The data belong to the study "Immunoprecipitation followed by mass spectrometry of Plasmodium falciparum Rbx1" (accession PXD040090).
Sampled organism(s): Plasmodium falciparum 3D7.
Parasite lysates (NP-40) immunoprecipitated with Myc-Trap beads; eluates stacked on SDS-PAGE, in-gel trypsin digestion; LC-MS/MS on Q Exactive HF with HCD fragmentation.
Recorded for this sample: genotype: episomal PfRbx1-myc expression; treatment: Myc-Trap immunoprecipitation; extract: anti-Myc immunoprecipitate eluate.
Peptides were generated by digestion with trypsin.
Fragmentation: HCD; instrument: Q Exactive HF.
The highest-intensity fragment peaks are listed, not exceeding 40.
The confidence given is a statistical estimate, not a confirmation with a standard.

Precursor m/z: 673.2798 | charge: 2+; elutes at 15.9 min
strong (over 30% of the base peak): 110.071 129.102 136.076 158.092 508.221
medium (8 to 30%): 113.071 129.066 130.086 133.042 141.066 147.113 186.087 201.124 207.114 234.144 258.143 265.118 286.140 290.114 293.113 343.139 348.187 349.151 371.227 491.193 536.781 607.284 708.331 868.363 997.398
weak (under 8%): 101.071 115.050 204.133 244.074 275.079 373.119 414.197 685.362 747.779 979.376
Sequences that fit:
1. NAYEC[Carbamidomethyl]TVC[Carbamidomethyl]NSK, confident
Modifications: carbamidomethylation on C5 and carbamidomethylation on C8; Elemental formula: C53H84N16O21S2; Error: +0.9 ppm; Share of listed intensity explained: 65%; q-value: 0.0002; Source protein: DNA-directed RNA polymerase subunit beta (PF3D7_0215700, O96236); Protein's organism: Plasmodium falciparum; Order not fixed by the main ion series: N1-A2
Marked peaks: 129.10 [y1-H2O] | 130.09 [y1-NH3] | 133.04 [imm(C(cam))] | 136.08 [imm(Y)] | 147.11 [y1] | 158.09 [a2] | 186.09 [b2] | 201.12 [TV internal] | 234.14 [y2] | 265.12 [YE-CO internal] | 275.08 [C[Carbamidomethyl]N internal] | 293.11 [YE internal] | 348.19 [y3] | 349.15 [b3] | 491.19 [y4-NH3] | 508.22 [y4] | 607.28 [y5] | 708.33 [y6] | 868.36 [y7] | 997.40 [y8]